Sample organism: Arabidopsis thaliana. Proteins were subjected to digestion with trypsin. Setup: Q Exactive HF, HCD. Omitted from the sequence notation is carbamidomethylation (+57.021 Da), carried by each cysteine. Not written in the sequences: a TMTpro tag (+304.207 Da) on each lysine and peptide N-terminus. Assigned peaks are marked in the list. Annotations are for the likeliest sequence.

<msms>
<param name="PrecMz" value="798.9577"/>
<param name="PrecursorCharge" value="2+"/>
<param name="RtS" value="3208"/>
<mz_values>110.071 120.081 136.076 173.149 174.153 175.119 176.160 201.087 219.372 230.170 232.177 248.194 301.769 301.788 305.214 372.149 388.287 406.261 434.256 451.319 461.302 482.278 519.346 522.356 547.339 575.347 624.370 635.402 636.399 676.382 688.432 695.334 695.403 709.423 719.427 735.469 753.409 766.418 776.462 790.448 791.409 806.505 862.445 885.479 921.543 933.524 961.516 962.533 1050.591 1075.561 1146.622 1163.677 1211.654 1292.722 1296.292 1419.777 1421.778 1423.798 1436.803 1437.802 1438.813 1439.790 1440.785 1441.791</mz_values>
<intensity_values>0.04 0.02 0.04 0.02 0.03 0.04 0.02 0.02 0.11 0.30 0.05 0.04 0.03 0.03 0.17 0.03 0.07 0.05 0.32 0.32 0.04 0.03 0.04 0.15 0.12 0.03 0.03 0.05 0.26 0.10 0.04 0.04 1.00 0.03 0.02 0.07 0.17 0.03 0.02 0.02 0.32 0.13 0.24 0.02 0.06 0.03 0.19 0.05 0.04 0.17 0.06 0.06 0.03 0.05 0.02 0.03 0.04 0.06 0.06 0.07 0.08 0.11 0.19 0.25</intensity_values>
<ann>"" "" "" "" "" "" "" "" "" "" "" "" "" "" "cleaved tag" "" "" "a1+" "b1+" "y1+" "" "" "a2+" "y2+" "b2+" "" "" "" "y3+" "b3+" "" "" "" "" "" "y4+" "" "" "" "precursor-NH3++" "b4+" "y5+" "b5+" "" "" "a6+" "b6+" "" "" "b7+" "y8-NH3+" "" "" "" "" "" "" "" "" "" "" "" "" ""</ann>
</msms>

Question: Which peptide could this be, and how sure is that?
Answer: ELEDAVNAK
Probability correct: 99%

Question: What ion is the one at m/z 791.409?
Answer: m/z 791.409 is identified as b4+, representing the first 4 residues (ELED), charge 1+.

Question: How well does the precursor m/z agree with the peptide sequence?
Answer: From the calculated m/z, 798.9581, an error of -0.5 ppm follows.

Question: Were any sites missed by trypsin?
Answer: It has none.

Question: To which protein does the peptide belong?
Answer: 4-coumarate--CoA ligase 1 (4CL1, Q42524), residues 336 to 344; it is shared, with other genes numbering 1.